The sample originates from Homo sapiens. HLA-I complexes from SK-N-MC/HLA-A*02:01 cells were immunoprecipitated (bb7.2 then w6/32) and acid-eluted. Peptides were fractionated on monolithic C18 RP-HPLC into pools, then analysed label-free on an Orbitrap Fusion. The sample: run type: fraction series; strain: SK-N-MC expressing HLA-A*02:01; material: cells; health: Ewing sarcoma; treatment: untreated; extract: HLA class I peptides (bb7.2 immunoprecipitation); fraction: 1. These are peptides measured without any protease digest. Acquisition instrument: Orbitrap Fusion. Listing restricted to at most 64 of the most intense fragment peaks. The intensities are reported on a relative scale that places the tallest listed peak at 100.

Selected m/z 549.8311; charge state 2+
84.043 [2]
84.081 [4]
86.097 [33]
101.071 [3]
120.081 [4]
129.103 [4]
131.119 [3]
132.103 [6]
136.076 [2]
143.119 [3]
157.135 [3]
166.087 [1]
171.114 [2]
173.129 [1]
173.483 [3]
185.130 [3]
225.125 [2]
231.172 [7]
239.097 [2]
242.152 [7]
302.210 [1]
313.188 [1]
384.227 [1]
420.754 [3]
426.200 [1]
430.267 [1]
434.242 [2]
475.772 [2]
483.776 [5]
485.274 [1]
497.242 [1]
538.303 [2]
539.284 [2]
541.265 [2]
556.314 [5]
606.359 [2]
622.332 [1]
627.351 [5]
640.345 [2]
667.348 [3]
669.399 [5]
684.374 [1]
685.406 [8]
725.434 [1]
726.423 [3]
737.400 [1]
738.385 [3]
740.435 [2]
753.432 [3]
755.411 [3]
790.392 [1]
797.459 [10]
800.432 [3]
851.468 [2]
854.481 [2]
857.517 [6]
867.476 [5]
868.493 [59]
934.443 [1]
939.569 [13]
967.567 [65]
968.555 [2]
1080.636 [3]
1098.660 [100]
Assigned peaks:
132.103 y1
231.172 y2
302.210 y3
430.267 y4
857.517 y8
242.152 b2
485.274 b4
556.314 b5
669.399 b6
797.459 b7
868.493 b8
967.567 b9
968.555 y9-NH3
225.125 b2-NH3
538.303 b5-H2O
539.284 b5-NH3
851.468 b8-NH3
475.772 b9-NH3(2+)
939.569 a9
1098.660 precursor
143.119 internal AV-CO
157.135 internal AI-CO
171.114 internal AV
185.130 internal AI
313.188 internal AIQ
384.227 internal AIQA
84.081 K-NH3 immonium
86.097 L/I immonium
101.071 Q immonium
Proposed sequence: IQDKAIQAVL [99%]
PTMs: none; Elemental formula: C49H87N13O15; Explained intensity: 79%; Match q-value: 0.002; Taxon: Homo sapiens; Observed mass: 1097.648 Da; Order taken from the database: I1-Q2, D3-K4